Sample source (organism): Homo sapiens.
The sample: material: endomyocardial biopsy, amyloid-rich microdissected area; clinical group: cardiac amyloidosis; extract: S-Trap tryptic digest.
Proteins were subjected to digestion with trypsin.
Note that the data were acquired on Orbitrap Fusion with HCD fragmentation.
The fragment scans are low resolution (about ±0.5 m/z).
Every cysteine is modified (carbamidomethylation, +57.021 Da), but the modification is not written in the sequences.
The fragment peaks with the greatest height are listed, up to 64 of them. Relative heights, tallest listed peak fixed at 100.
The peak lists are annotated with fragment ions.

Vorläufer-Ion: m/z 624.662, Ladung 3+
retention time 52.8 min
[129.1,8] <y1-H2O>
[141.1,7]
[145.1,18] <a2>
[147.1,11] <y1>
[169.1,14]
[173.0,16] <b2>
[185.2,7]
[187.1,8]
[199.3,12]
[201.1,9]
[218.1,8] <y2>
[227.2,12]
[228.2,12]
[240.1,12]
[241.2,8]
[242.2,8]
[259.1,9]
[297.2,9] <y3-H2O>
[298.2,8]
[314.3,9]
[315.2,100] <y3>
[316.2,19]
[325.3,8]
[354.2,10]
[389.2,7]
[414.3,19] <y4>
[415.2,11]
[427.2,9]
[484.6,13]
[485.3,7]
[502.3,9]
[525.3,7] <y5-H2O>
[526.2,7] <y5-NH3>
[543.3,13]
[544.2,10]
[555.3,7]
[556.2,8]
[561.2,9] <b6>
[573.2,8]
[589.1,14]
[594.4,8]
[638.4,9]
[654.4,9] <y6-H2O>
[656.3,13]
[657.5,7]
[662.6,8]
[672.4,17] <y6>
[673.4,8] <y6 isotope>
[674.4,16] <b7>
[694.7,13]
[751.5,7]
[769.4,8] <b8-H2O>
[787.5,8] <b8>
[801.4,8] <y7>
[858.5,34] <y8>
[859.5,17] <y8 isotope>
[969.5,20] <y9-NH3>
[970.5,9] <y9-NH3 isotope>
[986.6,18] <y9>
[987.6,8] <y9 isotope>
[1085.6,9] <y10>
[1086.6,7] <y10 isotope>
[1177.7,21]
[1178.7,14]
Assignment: ATSTAELLVQGEEEVPAK (0.99)
Calculated monoisotopic mass: 1870.9524 Da | Explained intensity: 51% | Bond coverage: 12 of 17 | Source protein: Titin (TTN, Q8WZ42) | Neutral mass: 1870.964 Da